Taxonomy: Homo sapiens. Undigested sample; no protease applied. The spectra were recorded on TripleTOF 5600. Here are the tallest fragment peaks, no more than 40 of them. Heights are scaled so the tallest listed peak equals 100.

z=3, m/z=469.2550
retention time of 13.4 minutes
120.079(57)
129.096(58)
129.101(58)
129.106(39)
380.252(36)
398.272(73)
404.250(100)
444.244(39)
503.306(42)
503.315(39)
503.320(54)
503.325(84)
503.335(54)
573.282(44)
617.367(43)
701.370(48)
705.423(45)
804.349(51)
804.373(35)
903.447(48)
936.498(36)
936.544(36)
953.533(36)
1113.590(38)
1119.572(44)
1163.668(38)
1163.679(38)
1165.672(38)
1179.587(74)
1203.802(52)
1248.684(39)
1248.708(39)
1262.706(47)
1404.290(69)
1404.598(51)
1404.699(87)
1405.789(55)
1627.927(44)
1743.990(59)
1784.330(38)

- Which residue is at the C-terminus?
  That is serine (S).

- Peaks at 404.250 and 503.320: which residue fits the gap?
  With a residue mass of 99.068, valine (V) matches the gap of 99.070.

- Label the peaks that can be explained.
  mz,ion
404.250,y4
398.272,internal VGKI
503.320,y5
804.349,b7
903.447,b8
701.370,b6
705.423,y7
573.282,b5
444.244,b4

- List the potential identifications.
  #1 KSLDEQCVVGKIS	99%

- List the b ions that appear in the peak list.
  b4, b5, b6, b7 and b8.